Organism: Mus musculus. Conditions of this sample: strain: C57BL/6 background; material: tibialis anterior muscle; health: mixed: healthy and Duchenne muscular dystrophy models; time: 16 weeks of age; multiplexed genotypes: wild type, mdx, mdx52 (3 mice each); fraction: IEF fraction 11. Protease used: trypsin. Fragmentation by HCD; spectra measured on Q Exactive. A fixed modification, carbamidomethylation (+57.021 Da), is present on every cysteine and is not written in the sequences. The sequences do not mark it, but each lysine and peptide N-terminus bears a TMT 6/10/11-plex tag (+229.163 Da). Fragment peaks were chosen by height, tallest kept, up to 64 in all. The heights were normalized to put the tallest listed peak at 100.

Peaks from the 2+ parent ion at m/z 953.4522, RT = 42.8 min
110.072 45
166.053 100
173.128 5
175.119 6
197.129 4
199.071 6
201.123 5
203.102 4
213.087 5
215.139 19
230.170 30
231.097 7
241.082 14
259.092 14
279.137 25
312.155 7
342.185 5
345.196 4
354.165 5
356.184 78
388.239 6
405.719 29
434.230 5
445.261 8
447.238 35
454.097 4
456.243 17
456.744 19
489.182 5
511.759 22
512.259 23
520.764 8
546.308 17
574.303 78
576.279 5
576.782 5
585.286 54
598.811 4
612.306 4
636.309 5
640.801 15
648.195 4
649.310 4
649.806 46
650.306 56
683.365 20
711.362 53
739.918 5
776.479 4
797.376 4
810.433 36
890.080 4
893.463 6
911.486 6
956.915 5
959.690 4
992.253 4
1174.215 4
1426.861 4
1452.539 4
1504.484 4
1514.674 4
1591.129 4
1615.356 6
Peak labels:
y_1 +M[Oxidation] 166.053
y_2 +L 279.137
b_2 +AS 388.239
b_3 +G 445.261
b_4 +E 574.303
b_5 +H 711.362
b_6 +V 810.433
b_7 +T 911.486
b_7^2+ 456.243
b_8^2+ +E 520.764
b_9^2+ +E 585.286
b_10^2+ +E 649.806
y_2-CH4SO 215.139
b_7-H2O 893.463
b_7-H2O^2+ 447.238
b_8-H2O^2+ 511.759
b_9-H2O^2+ 576.279
b_10-H2O^2+ 640.801
a_4 546.308
a_5 683.365
VT-CO internal 173.128
VT internal 201.123
TE-CO internal 203.102
TE-H2O internal 213.087
TE internal 231.097
EE-H2O internal 241.082
EE internal 259.092
TEEE internal 489.182
imm. H 110.072
cleaved tag 230.170
b_7^2+ M+1 456.744
b_8-H2O^2+ M+1 512.259
b_9-H2O^2+ M+1 576.782
b_10^2+ M+1 650.306
Peptide call: ASGEHVTEEEIESLM[Oxidation] - 0.99
PTMs: oxidation on M15 | Elemental formula: C76[13C]4H129N18[15N]O32S | Calculated monoisotopic mass: 1904.8876 Da | Explained intensity: 78% | Bond coverage: 11 of 14 | From protein: Troponin C, skeletal muscle (Tnnc2, P20801) | Neutral mass: 1904.890 Da